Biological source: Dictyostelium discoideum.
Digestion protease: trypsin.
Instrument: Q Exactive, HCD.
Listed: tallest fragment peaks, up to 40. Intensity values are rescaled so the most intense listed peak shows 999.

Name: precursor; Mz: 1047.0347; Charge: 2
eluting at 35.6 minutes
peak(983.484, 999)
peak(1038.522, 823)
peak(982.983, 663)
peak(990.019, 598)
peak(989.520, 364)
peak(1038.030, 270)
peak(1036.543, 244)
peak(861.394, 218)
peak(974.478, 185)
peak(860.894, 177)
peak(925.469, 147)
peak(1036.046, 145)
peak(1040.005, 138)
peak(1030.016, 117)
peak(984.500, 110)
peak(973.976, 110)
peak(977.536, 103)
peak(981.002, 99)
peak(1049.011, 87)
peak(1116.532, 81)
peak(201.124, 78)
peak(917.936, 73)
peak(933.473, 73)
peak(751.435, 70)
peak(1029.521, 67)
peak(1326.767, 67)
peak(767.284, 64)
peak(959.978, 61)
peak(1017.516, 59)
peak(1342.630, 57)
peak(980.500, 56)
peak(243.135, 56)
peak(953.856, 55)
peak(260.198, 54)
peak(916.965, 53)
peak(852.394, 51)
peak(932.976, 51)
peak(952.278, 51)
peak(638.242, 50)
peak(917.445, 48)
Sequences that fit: {"DLSGNEESKRPENLEILK with a sodium ion in place of a proton (+21.982 Da) (unlocalised)": "40%", "anything else": "60%"}
Observed mass: 2092.055 Da
Ions assigned:
  201.124 a2
  260.198 y2
  751.435 y6
  860.894 b15^2+
  861.394 b15^2+ isotope
  917.445 b16^2+
  932.976 y16^2+
  933.473 y16^2+ isotope
  973.976 b17^2+
  974.478 b17^2+ isotope
  977.536 y8
  981.002 y17-NH3^2+
  989.520 y17^2+
  990.019 y17^2+ isotope
  1038.030 parent-H2O^2+
  1038.522 parent-NH3^2+
  1116.532 b10
  1342.630 b12